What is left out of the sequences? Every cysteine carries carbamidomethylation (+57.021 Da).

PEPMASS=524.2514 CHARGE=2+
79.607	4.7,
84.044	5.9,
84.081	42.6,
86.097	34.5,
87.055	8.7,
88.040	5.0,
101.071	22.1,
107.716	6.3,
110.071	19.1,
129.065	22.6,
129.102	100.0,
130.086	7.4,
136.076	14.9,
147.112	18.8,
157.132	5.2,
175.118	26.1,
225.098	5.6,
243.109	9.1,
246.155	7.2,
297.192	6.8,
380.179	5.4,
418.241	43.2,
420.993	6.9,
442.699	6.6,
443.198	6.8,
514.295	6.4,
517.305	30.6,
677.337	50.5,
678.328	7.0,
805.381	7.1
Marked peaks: 175.118 (y1 +R), 246.155 (y2 +A), 418.241 (y4 +TA), 517.305 (y5 +V), 677.337 (y6 +C), 129.065 (b2 +GA), 243.109 (b3 +N), 225.098 (b3-H2O), 101.071 (a2), 84.044 (Q-NH3 immonium), 87.055 (N immonium)
Rank 1: GANQCVTAAR
Confidence: 99%
Modified residues: only the fixed ones
Calculated monoisotopic mass: 1046.4927 Da
Precursor mass error: -4.3 ppm
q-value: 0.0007
Taxon: Nasonia vitripennis
Neutral mass: 1046.488 Da
Stretches of unproven order: G1-A2, T7-A8

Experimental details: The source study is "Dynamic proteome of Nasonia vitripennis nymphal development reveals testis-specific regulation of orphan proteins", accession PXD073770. Biological source: Nasonia vitripennis. Peptides were produced with trypsin as the protease. These spectra were measured on Q Exactive HF.